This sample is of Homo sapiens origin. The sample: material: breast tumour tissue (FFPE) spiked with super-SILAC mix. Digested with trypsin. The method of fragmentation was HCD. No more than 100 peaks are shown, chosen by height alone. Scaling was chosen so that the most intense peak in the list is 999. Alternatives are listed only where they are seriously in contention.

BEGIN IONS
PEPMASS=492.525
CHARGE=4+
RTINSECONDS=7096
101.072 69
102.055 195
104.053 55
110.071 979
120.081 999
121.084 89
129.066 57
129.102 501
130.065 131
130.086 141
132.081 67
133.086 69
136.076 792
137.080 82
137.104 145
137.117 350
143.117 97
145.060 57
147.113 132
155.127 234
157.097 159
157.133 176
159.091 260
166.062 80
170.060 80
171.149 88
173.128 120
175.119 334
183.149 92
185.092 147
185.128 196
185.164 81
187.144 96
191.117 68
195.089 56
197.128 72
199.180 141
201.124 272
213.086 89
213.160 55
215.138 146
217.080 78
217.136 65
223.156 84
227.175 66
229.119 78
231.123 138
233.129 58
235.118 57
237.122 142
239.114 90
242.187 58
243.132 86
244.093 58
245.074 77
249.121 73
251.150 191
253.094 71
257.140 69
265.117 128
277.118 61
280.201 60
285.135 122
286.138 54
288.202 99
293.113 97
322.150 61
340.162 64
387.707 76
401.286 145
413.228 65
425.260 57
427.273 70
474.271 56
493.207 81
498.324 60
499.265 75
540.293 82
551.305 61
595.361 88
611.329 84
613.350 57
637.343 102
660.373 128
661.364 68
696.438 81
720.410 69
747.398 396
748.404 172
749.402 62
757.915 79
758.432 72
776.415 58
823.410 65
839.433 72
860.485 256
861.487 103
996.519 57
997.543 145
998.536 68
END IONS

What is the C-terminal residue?
R, arginine.

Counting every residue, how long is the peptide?
Residue count: 17.

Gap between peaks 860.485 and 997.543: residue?
They sit 137.058 apart, and that matches histidine (H) (residue mass 137.059).

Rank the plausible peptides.
1) ITTHFELKHLSSGDLLR - 99%

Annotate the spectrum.
102.055 (E immonium) | 110.071 (H immonium) | 120.081 (F immonium) | 121.084 (F immonium+i) | 175.119 (y1) | 187.144 (a2) | 197.128 (b2-18) | 215.138 (b2) | 286.138 (GDL internal) | 288.202 (y2) | 322.150 (TTH-18 internal) | 340.162 (TTH internal) | 401.286 (y3) | 551.305 (y14^3) | 660.373 (y6) | 747.398 (y7) | 748.404 (y7+i) | 749.402 (y7+2i) | 757.915 (y13^2) | 860.485 (y8) | 861.487 (y8+i) | 997.543 (y9)

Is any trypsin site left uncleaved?
The count is 1, after K8.